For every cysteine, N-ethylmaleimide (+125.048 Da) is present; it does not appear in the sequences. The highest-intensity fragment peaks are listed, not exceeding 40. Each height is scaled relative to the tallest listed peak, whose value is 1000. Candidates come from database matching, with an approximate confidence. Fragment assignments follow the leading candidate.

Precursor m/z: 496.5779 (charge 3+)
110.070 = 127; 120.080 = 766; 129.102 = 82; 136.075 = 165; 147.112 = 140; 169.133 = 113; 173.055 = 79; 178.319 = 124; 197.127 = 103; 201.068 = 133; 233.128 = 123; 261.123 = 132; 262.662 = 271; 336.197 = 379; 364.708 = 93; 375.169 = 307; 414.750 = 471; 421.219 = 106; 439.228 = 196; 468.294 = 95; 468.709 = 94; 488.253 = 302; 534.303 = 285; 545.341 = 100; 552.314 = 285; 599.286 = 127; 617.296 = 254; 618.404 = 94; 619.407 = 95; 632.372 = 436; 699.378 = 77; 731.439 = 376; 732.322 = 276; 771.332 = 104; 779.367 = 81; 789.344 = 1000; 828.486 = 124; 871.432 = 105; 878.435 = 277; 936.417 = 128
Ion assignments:
immonium H: 110.070
immonium F: 120.080
y1-H2O: 129.102
y1: 147.112
internal GD: 173.055
y2: 375.169
b4-H2O: 421.219
b4: 439.228
y7^2: 468.709
y3: 488.253
b5-H2O: 534.303
b5: 552.314
y4-H2O: 599.286
y4: 617.296
b6: 699.378
y5: 732.322
y6-H2O: 771.332
y6: 789.344
b8: 871.432
y7: 936.417
Proposed peptide: SLHTLFGDELCK, very high
Formula: C66H102N16O21S
Calculated monoisotopic mass: 1486.7126 Da
Precursor mass error: -0.5 ppm
Matched intensity: 56%
From protein: Albumin (ALB, P02769)
Residues: 89-100
Measured neutral mass: 1486.712 Da

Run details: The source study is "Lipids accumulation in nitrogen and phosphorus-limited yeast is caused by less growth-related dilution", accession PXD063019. The study's record names Yarrowia lipolytica and Rhodotorula toruloides. Recorded for this sample: strain: IFO0880; material: cells; method: label-free data-dependent acquisition, Orbitrap Fusion Lumos. The digestion used trypsin. The experiment used HCD for fragmentation.